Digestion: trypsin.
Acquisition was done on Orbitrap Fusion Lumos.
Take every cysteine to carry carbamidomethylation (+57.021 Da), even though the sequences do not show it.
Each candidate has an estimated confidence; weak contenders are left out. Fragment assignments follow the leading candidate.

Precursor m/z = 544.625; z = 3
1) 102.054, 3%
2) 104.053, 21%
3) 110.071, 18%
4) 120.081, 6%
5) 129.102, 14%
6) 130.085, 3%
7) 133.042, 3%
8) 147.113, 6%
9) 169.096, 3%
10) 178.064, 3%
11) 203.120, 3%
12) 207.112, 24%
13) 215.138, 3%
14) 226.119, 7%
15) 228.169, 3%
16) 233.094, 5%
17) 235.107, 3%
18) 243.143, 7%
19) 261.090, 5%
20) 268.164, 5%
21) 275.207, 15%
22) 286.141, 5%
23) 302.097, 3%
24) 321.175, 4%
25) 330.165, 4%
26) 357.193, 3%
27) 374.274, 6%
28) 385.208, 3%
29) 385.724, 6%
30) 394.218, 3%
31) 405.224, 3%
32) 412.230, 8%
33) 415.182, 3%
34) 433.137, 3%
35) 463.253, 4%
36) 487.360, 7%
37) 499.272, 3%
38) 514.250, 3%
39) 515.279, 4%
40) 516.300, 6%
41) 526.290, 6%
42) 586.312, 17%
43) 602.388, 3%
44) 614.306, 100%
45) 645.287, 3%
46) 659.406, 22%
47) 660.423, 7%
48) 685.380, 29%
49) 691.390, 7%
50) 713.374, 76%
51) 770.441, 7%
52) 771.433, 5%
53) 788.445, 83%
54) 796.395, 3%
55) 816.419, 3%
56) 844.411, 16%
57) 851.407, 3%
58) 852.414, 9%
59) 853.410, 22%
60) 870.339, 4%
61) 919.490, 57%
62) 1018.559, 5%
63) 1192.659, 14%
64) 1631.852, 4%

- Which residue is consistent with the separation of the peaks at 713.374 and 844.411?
  The gap equals 131.037 and corresponds to methionine (M), which has a residue mass of 131.040.

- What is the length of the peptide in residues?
  Residue count: 15.

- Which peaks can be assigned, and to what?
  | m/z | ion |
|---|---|
| 614.31 | b6+ |
| 788.45 | y7+ |
| 713.37 | b7+ |
| 919.49 | y8+ |
| 685.38 | a7+ |
| 659.41 | y6+ |
| 104.05 | immonium M |
| 586.31 | a6+ |
| 844.41 | b8+ |
| 275.21 | y2+ |
| 129.10 | y1-H2O+ |
| 412.23 | b4+ |
| 770.44 | y7-H2O+ |
| 487.36 | y4+ |
| 147.11 | y1+ |
| 385.72 | y7-H2O++ |
| 374.27 | y3+ |
| 1018.56 | y9+ |
| 261.09 | internal-ME |
| 286.14 | internal-GDL |
| 233.09 | internal-ME-CO |
| 1631.85 | prec+ |
| 816.42 | a8+ |
| 302.10 | internal-EGD |
| 385.21 | internal-GDLV |
| 102.05 | immonium E |
| 602.39 | y5+ |
| 357.19 | b7++ |
| 415.18 | internal-EGDL |
| 228.17 | internal-VK |
| 130.09 | y1-NH3+ |
| 433.14 | internal-MEGD |
| 394.22 | b4-H2O+ |
| 169.10 | internal-PA |

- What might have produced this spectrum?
  RPASMAVMEGDLVKK
ID confidence: 99%

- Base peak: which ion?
  The identity of the m/z 614.306 peak is b6+: the first 6 residues (RPASMA), charge 1+.